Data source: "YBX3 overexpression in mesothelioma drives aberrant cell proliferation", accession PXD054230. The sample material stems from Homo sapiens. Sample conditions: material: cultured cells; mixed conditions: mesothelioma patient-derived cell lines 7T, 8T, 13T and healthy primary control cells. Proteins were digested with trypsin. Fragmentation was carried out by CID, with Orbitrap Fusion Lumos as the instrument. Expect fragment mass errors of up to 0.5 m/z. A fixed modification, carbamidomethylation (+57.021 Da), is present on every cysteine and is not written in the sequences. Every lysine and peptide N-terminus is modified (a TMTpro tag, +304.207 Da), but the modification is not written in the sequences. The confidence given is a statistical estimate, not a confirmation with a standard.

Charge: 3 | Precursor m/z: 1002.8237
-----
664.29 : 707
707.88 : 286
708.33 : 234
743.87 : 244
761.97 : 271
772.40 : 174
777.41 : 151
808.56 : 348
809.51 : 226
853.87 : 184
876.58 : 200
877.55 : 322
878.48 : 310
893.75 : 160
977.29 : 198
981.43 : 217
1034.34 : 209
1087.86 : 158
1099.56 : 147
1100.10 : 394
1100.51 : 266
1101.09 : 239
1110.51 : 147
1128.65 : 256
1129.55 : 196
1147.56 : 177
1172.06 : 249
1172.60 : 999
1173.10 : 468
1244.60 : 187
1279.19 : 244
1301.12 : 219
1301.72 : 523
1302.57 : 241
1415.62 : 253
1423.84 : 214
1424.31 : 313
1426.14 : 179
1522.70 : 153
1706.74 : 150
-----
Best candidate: YIYDQCPAVAGYGPIEQLPDYNR
P(correct): 90%
Mods: only the fixed ones | Chemical formula: C130[13C]7H201N31[15N]2O41S | Monoisotopic mass: 3005.4554 Da | Precursor error: -2.0 ppm | Intensity explained: 27% | Bond coverage: 5 of 22 | Protein: Cytochrome b-c1 complex subunit 1, mitochondrial (UQCRC1, P31930) | Organism: Homo sapiens | Residues whose order the peaks leave open: Y1-V9, A10-Y12, G13-I15, E16-Q17, P19-R23
Fragment matches: y5 = 664.29, y11 = 1301.72, b9^2+ = 707.88, b18^2+ = 1172.06, y11 M+1 = 1302.57, y8 = 1034.34, y10 or b7 = 1244.60, b12^2+ = 853.87, y9 or b6 = 1147.56, y6 = 777.41